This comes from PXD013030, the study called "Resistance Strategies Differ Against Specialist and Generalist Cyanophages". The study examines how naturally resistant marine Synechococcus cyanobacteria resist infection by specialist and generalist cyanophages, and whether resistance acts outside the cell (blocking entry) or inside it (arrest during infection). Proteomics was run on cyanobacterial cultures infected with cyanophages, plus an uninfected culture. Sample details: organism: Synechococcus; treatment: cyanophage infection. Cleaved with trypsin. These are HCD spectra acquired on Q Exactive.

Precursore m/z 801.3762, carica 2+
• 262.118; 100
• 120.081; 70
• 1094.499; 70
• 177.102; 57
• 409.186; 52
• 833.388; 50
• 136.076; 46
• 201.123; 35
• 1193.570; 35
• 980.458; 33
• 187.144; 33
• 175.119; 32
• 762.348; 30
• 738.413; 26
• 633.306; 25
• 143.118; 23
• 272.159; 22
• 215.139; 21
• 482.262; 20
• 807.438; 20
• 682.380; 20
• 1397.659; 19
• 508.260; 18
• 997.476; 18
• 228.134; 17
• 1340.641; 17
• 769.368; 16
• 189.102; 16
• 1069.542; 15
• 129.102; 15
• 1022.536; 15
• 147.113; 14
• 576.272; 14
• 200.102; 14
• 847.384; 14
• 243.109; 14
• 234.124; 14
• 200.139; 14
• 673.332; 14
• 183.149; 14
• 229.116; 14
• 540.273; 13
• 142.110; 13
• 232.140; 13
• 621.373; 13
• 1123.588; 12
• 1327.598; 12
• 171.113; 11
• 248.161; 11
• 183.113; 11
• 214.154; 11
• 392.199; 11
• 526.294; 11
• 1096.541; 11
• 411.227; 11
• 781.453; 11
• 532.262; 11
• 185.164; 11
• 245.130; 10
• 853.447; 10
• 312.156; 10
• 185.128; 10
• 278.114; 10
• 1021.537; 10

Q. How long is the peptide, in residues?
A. It has 13 residues.

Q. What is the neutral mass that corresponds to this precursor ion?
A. By the relation M = (m/z − 1.00728) × 2, M is 1600.738 Da.

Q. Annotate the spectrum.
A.
262.12  b(2)
120.08  imm. F
1094.50  y(9)
177.10  a(1)
409.19  b(3)
833.39  y(7)
1193.57  y(10)
980.46  y(8)
175.12  y(1)
762.35  y(6)
633.31  y(5)
1397.66  y(12)
508.26  b(4)
1340.64  y(11)
769.37  b(6)
234.12  a(2)
232.14  y(2)
532.26  y(4)

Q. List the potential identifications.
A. (cam)-FGFVNFAETWNGR, probability 0.90

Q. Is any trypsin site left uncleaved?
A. Zero missed sites.